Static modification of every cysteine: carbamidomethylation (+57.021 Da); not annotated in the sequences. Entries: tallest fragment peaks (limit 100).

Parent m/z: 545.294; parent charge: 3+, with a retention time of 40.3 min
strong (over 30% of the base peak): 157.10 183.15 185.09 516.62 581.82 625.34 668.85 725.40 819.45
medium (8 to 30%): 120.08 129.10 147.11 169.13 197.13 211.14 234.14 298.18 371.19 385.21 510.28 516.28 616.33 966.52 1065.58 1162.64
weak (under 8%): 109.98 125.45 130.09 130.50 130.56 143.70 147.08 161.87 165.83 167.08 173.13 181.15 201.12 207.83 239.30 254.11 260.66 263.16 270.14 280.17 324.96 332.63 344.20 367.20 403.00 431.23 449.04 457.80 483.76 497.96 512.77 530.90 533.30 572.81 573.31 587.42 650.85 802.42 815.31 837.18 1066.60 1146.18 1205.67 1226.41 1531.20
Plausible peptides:
1. SPLSSPVFPRAGFGSK (confidence 99%)
Intensity explained: 84% | Species: Homo sapiens | Order not shown by the fragments: P9-G14
Ions assigned: {"immonium F": 120.08, "y1-H2O": 129.10, "y1-NH3": 130.09, "y1": 147.11, "a2": 157.10, "b2-H2O": 167.08, "int PV-CO": 169.13, "int LS-CO": 173.13, "int PL-CO": 183.15, "b2": 185.09, "int PV": 197.13, "int LS": 201.12, "int PL": 211.14, "y2": 234.14, "b3-H2O": 280.17, "b3": 298.18, "int PVF": 344.20, "b4-H2O": 367.20, "int SSPV": 371.19, "b4": 385.21, "y9^2": 483.76, "y15^3": 516.28, "y15^3+i": 516.62, "y10^2": 533.30, "y11-NH3^2": 573.31, "y11^2": 581.82, "y12-H2O^2": 616.33, "y12^2": 625.34, "y13^2": 668.85, "y14^2": 725.40, "y8-NH3": 802.42, "y8": 819.45, "y9": 966.52, "y10": 1065.58, "y11": 1162.64}

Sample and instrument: Species of origin: Homo sapiens. Tandem mass spectra were obtained by HCD.